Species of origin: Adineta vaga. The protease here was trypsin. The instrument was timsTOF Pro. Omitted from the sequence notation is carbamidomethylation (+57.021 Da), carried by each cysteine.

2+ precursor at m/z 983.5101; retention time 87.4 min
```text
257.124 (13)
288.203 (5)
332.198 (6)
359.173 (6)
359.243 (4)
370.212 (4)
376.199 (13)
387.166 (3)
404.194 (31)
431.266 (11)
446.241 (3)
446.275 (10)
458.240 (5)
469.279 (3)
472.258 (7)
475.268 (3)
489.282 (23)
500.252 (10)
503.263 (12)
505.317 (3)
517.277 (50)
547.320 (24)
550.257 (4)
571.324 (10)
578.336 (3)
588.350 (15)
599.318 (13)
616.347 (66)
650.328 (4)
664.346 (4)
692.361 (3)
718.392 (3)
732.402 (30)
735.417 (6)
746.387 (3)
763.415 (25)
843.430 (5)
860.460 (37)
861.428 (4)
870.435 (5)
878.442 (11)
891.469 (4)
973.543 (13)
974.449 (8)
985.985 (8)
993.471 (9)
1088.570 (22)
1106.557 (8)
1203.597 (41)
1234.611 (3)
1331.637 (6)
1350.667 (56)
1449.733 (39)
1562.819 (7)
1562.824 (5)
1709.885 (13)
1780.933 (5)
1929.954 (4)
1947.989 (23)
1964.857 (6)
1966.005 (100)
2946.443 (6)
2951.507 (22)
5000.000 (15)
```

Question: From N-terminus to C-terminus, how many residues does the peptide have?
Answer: The peptide is 18 residues long.

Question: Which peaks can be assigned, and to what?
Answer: 257.124: b3, 288.203: y2, 332.198: int. AFI, 359.243: y3, 376.199: a4, 387.166: b4-17, 404.194: b4, 431.266: int. AFIV, 446.275: y4, 489.282: a5, 500.252: b5-17, 517.277: b5, 547.320: y5, 588.350: a6, 599.318: b6-17, 616.347: b6, 732.402: y7, 735.417: a7, 746.387: b7-17, 763.415: b7, 843.430: y8-17, 860.460: y8, 878.442: b8, 973.543: y9, 993.471: b9, 1088.570: y10, 1106.557: b10, 1203.597: y11, 1234.611: b11, 1331.637: b12-17, 1350.667: y12, 1449.733: y13, 1562.819: y14, 1709.885: y15, 1780.933: y16, 1966.005: precursor

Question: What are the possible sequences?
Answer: GQAFIVFDDIQNATSALR
Confidence: very high, 99%